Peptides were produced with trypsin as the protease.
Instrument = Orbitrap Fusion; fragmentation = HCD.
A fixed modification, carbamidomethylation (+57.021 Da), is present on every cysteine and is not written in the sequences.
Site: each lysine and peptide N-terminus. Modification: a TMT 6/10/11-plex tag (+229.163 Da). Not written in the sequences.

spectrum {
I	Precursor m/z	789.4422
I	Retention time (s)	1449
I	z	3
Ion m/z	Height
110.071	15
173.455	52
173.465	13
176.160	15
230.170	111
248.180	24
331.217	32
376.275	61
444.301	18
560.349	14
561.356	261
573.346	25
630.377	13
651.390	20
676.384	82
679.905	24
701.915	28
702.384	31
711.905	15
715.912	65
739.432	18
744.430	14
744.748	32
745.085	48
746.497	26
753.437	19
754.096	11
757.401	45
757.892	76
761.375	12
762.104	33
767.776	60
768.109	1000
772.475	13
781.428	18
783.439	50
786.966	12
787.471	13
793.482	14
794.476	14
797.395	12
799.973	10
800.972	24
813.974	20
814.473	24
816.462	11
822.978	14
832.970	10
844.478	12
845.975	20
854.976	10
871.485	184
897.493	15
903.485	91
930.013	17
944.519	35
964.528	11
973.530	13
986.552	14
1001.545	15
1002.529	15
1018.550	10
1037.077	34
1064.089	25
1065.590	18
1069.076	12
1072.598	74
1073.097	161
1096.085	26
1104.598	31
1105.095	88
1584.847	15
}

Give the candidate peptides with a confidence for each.
1. TIEELEKEM[Oxidation]LN[Deamidated]GQK | 0.99

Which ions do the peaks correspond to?
whole tag at 230.170, b(1) at 331.217, y(1) at 376.275, b(2) at 444.301, y(3) at 561.356, b(3) at 573.346, b(7)^2 at 651.390, y(4) at 676.384, y(8)-64^2 at 679.905, b(4) at 702.384, y(8)^2 at 711.905, b(8)^2 at 715.912, precursor-64^3 at 768.109, precursor-18^3 at 783.439, y(10)-64^2 at 800.972, y(10)^2 at 832.970, b(10)^2 at 845.975, y(11)^2 at 897.493, b(11)^2 at 903.485, b(6) at 944.519, y(13)-64^2 at 986.552, y(7)-64 at 1001.545, y(13)^2 at 1018.550

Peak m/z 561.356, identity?
The identity of the m/z 561.356 peak is y(3): the last 3 residues (GQK), charge 1+.

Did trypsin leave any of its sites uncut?
1 altogether: after K7.

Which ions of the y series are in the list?
y1, y3, y4, y8, y10, y11 and y13.

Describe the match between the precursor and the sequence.
Theoretical m/z = 789.4412, thus error = +1.2 ppm.